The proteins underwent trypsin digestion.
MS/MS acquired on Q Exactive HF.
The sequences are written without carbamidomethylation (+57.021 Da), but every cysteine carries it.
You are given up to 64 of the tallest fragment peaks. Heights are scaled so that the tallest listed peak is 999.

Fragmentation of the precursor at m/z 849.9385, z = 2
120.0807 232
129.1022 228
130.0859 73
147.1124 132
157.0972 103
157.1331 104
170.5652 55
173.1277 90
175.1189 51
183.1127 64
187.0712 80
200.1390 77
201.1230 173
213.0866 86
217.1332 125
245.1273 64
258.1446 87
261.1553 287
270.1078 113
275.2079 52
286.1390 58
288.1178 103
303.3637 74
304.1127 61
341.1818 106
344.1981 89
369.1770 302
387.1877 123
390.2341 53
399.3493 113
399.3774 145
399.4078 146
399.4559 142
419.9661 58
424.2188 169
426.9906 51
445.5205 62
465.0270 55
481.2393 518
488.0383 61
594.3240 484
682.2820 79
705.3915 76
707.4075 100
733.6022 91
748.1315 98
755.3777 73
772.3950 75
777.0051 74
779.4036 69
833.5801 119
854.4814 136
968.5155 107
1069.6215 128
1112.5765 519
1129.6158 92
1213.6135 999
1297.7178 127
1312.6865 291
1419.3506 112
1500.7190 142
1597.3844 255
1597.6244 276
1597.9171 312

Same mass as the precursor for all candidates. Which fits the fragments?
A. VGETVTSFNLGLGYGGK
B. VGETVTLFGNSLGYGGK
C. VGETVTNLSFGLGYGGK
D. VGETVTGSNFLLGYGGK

Answer: D

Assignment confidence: near certain, 99%
Identified fragments: 120.0807 [imm. F], 129.1022 [a2], 130.0859 [y1-NH3], 147.1124 [y1], 157.0972 [b2], 173.1277 [TV-CO internal], 183.1127 [TV-H2O internal], 187.0712 [GE internal], 201.1230 [TV internal], 258.1446 [a3], 261.1553 [y3], 270.1078 [GET-H2O internal], 286.1390 [b3], 288.1178 [GET internal], 369.1770 [b4-H2O], 387.1877 [b4], 424.2188 [y4], 481.2393 [y5], 594.3240 [y6], 707.4075 [y7], 854.4814 [y8], 968.5155 [y9], 1112.5765 [y11], 1213.6135 [y12], 1312.6865 [y13]